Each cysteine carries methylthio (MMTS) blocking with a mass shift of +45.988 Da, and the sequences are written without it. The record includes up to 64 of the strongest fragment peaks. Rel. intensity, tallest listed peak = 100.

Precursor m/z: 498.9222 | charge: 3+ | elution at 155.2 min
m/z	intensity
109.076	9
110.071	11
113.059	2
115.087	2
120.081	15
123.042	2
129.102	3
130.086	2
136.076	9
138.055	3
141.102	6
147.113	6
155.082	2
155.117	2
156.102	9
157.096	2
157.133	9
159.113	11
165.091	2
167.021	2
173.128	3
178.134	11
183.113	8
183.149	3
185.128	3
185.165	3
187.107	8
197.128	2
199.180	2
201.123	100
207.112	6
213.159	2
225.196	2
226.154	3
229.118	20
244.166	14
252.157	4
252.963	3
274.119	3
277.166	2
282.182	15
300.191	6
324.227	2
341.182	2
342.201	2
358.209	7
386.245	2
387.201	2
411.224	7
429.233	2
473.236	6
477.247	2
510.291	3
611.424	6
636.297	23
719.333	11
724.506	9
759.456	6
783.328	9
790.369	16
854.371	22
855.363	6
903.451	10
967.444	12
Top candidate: DILSVLAM[+15.9949]YDNPK, probability 0.99
Chemical formula: C66H107N15O22S
Calculated monoisotopic mass: 1493.7436 Da
Cleavages seen: 11 of 12
Precursor neutral mass: 1493.745 Da
Order not shown by the fragments: D1-I2
Peaks accounted for: 201.12 a2, 636.30 y5, 854.37 y7, 229.12 b2, 790.37 y7-CH4SO, 282.18 int. LSV-H2O, 244.17 y2, 967.44 y8, 159.11 int. SV-CO, 719.33 y6-CH4SO, 903.45 y8-CH4SO, 136.08 Imm-Y, 783.33 y6, 157.13 int. LA-CO, 187.11 int. SV, 411.22 b4-H2O, 358.21 y3, 473.24 y4, 300.19 int. LSV, 147.11 y1, 510.29 b5-H2O, 185.13 int. LA, 185.17 int. VL-CO, 129.10 y1-H2O, 226.15 y2-H2O, 130.09 y1-NH3, 213.16 int. VL, 429.23 b4, 342.20 b3, 341.18 y3-NH3

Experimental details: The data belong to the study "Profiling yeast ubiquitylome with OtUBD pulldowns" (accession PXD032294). The sample originates from Saccharomyces cerevisiae. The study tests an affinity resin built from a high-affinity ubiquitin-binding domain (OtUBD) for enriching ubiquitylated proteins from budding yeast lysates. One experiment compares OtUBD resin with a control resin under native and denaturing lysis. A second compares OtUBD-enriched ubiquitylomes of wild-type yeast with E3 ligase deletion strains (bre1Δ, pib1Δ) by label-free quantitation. Sample conditions: material: whole cell lysate, affinity pulldown eluate; medium: YPD; time: mid-exponential phase. Proteins were subjected to digestion with trypsin. Instrument = Q Exactive.